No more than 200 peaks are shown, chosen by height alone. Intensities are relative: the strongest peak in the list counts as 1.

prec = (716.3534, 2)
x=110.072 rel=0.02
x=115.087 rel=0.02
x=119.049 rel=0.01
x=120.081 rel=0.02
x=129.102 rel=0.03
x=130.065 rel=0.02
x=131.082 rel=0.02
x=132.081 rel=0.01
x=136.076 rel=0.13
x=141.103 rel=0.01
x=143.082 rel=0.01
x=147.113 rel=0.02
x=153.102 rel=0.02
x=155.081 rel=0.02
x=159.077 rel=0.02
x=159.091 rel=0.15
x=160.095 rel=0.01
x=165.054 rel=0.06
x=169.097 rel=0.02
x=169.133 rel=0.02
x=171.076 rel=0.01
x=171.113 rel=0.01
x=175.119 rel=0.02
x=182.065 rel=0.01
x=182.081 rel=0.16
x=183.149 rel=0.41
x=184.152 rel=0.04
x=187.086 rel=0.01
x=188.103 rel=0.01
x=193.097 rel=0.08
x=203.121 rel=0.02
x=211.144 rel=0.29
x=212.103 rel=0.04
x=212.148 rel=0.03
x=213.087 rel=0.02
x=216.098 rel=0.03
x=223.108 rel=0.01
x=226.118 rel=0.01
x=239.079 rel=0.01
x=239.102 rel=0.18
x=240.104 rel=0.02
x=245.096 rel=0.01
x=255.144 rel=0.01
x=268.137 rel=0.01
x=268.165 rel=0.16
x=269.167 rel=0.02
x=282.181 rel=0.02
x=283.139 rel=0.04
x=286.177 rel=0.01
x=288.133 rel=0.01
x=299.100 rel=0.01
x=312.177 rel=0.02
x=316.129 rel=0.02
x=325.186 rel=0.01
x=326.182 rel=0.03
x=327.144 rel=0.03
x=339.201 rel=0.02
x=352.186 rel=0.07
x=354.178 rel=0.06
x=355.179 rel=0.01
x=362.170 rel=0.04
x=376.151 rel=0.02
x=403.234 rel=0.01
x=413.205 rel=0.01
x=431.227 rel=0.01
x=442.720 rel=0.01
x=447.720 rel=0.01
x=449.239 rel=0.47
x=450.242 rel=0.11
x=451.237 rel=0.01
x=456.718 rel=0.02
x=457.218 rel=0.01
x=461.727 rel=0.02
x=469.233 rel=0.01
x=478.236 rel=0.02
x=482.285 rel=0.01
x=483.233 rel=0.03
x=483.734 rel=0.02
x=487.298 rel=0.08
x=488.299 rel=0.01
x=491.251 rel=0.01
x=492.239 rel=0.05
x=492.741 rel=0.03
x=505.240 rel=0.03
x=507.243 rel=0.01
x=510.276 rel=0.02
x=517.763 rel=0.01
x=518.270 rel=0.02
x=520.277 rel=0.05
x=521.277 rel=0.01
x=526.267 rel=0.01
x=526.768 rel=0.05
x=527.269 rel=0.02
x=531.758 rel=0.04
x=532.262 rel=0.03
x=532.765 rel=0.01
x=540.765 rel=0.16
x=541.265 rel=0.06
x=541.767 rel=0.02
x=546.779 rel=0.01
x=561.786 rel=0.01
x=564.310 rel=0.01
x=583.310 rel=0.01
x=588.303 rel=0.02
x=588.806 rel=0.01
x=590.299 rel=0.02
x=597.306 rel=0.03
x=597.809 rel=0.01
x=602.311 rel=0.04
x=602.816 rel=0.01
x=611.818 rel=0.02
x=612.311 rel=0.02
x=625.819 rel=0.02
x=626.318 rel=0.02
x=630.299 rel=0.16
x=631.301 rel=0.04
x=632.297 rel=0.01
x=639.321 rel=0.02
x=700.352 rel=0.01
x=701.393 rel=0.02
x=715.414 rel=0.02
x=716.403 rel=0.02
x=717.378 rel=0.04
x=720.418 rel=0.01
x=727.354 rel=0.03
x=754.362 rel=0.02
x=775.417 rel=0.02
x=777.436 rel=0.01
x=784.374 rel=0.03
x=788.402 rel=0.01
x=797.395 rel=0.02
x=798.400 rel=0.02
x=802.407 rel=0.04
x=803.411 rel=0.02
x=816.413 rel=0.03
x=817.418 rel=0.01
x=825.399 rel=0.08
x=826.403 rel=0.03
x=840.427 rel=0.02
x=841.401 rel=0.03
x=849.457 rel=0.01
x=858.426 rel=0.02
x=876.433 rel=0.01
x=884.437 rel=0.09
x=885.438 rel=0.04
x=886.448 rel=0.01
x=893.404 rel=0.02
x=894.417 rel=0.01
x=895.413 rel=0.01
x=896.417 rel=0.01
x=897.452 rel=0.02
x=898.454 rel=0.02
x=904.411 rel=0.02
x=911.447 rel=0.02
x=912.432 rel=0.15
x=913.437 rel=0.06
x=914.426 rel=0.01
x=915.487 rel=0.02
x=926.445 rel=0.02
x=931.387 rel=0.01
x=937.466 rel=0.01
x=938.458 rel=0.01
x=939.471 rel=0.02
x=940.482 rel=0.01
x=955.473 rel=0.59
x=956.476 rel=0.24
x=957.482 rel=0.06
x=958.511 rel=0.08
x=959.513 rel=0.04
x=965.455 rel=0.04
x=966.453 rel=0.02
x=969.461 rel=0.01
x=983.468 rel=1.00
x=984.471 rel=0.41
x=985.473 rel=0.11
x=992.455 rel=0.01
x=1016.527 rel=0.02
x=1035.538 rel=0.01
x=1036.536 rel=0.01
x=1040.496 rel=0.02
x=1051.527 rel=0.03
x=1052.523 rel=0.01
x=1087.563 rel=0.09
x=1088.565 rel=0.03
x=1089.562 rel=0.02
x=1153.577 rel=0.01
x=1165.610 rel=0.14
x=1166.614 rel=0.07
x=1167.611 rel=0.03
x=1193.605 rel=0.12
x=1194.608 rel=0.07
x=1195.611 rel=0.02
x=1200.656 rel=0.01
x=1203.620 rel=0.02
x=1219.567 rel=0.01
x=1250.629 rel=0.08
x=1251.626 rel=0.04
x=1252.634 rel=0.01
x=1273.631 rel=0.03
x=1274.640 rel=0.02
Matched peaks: {"115.087": "int AA-28", "131.082": "a2", "136.076": "Imm-Y", "141.103": "int AP-28", "143.082": "int AA", "155.081": "int PG", "159.077": "b2", "159.091": "Imm-W", "160.095": "Imm-W M+1", "169.097": "int AP", "171.113": "int LG", "182.081": "y1", "183.149": "int PL-28", "184.152": "int PL-28 M+1", "211.144": "int PL", "212.103": "int PGG", "212.148": "int PL M+1", "239.102": "y2", "240.104": "y2 M+1", "268.165": "int PLG", "269.167": "int PLG M+1", "282.181": "int APL", "283.139": "int PGGA", "288.133": "int TW", "316.129": "int WE", "327.144": "b3-18", "339.201": "int APLG", "352.186": "y3", "354.178": "int PGGAA", "355.179": "int PGGAA M+1", "431.227": "y4-18", "449.239": "y4", "450.242": "y4 M+1", "456.718": "b9^2", "457.218": "b9^2 M+1", "483.233": "b10-18^2", "483.734": "b10-18^2 M+1", "492.239": "b10^2", "492.741": "b10^2 M+1", "520.277": "y5", "521.277": "y5 M+1", "531.758": "b11-18^2", "532.262": "b11-18^2 M+1", "532.765": "b11-18^2 M+2", "540.765": "b11^2", "541.265": "b11^2 M+1", "541.767": "b11^2 M+2", "588.303": "b12-18^2", "588.806": "b12-18^2 M+1", "597.306": "b12^2", "597.809": "b12^2 M+1", "625.819": "b13^2", "626.318": "b13^2 M+1", "630.299": "b5", "631.301": "b5 M+1", "727.354": "b6", "784.374": "b7", "802.407": "y9", "803.411": "y9 M+1", "841.401": "b8", "884.437": "a9", "885.438": "a9 M+1", "886.448": "a9 M+2", "912.432": "b9", "913.437": "b9 M+1", "955.473": "a10", "956.476": "a10 M+1", "957.482": "a10 M+2", "958.511": "y10", "959.513": "y10 M+1", "965.455": "b10-18", "966.453": "b10-18 M+1", "983.468": "b10", "984.471": "b10 M+1", "985.473": "b10 M+2", "1165.610": "a12", "1166.614": "a12 M+1", "1167.611": "a12 M+2", "1193.605": "b12", "1194.608": "b12 M+1", "1195.611": "b12 M+2", "1250.629": "b13", "1251.626": "b13 M+1", "1252.634": "b13 M+2", "1273.631": "y12", "1274.640": "y12 M+1"}
Call: GTWERPGGAAPLGY, 99%
Modifications: none | Precursor mass error: -1.4 ppm | Explained intensity: 77% | Bond coverage: 11 of 13 | From protein: Methanethiol oxidase (SELENBP1, Q13228) | Residues: 175-188 | Species: Homo sapiens | Measured neutral mass: 1430.692 Da | Order not fixed by the main ion series: G1-T2, W3-E4

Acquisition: The analysed material came from Homo sapiens. Tandem mass spectra were obtained by HCD.